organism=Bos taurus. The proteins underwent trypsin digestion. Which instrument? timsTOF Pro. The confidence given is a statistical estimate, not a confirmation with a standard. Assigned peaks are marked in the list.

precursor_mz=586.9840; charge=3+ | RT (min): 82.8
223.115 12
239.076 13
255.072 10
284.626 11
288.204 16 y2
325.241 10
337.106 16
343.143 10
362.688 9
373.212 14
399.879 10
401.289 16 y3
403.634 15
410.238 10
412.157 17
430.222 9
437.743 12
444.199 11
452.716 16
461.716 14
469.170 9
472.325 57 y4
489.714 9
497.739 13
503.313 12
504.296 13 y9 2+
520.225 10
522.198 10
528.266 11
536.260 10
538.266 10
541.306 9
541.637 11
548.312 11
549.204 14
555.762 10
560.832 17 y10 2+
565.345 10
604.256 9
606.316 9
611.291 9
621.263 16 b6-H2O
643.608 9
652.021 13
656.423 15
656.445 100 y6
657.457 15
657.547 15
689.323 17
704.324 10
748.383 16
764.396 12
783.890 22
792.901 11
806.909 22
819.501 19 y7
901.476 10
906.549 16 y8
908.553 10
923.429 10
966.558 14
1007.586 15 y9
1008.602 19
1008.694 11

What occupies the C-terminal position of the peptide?
Residue: arginine (R).

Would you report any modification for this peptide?
Yes, the peptide has oxidation on M5.

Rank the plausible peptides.
TTFAM(ox)AITSYALALIR
Estimated confidence: almost certain

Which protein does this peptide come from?
Complement C3 (LOC528040, E1B805), residues 1182 to 1197.

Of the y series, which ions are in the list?
y2, y3, y4, y6, y7, y8, y9 and y10.